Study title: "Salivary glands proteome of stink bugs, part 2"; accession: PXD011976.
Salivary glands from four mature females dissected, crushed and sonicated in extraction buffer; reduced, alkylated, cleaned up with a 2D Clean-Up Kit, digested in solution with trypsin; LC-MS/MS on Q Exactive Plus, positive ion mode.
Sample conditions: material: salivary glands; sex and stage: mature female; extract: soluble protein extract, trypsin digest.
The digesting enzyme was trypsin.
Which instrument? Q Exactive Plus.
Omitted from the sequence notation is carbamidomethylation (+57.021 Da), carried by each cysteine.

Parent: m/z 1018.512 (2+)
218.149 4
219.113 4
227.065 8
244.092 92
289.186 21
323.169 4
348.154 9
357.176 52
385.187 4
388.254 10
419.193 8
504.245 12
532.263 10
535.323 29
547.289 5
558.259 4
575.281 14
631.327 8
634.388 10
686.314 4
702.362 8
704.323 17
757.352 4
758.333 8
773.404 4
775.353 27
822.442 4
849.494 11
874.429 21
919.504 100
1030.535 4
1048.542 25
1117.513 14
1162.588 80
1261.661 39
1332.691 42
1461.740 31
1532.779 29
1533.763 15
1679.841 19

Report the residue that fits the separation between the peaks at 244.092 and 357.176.
Measured gap 113.084 versus residue mass 113.084: a match to leucine or isoleucine (L/I).

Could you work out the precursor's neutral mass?
From (m/z − 1.00728) × 2 we get 2035.009 Da.

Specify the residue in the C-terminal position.
Lysine [K].

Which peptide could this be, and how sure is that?
* DQIFAEAVNEPGMVFVAAK, confident, 99%

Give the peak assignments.
218.149 (y(2)); 219.113 (int FA); 227.065 (b(2)-NH3); 244.092 (b(2)); 289.186 (y(3)); 348.154 (int FAE); 357.176 (b(3)); 385.187 (int PGMV); 388.254 (y(4)); 419.193 (int FAEA); 504.245 (b(4)); 535.323 (y(5)); 547.289 (a(5)); 558.259 (b(5)-NH3); 575.281 (b(5)); 631.327 (y(12)++); 634.388 (y(6)); 686.314 (b(6)-H2O); 704.323 (b(6)); 757.352 (b(7)-H2O); 758.333 (b(7)-NH3); 775.353 (b(7)); 874.429 (b(8)); 919.504 (y(9)); 1030.535 (y(10)-H2O); 1048.542 (y(10)); 1117.513 (b(10)); 1162.588 (y(11)); 1261.661 (y(12)); 1332.691 (y(13)); 1461.740 (y(14)); 1532.779 (y(15)); 1679.841 (y(16))

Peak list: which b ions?
b2, b3, b4, b5, b6, b7, b8 and b10.

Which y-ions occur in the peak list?
y2, y3, y4, y5, y6, y9, y10, y11, y12, y13, y14, y15 and y16.

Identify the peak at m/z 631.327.
The ion y(12)++ accounts for m/z 631.327: the last 12 residues (VNEPGMVFVAAK), charge 2+.

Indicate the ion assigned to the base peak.
You are looking at y(9) at m/z 919.504, which corresponds to the last 9 residues (PGMVFVAAK), charge 1+.